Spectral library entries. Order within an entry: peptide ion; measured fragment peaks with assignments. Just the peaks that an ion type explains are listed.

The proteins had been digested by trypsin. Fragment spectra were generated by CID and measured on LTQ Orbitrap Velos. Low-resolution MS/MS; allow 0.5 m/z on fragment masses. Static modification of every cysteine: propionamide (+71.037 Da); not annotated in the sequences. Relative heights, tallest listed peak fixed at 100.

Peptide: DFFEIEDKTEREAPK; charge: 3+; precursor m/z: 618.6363
[235.04, 11] = a2; [479.98, 13] = y8++; [531.50, 23] = y13+++; [580.53, 20] = y14+++; [600.53, 7] = y5
[658.22, 21] = y11++; [714.10, 15] = y12-H2O++; [723.08, 36] = y12++; [787.60, 8] = y13-H2O++; [796.65, 100] = y13++
How sure: 0.99

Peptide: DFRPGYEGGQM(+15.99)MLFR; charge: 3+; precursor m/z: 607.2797
[322.20, 32] = y2; [419.22, 46] = b3; [421.30, 9] = y6++; [433.34, 14] = b7++; [435.34, 19] = y3
[449.85, 11] = y7++; [461.87, 15] = b8++; [478.37, 34] = y8++; [490.36, 17] = b9++; [542.95, 10] = y9++
[545.37, 9] = a5 or b10-H2O++; [554.46, 41] = b10++; [566.34, 31] = y4; [567.43, 10] = y4 isotope; [627.99, 43] = b11++
[693.54, 41] = b12++; [701.57, 100] = y12++; [713.42, 34] = y5; [714.40, 13] = y5 isotope; [736.49, 17] = b6
[741.07, 16] = b13-H2O++; [750.08, 80] = b13++; [779.63, 30] = y13++; [823.67, 50] = b14++; [865.43, 24] = b7
[866.44, 10] = b7 isotope; [922.48, 9] = b8; [955.54, 11] = y8; [979.45, 9] = b9
How sure: 0.98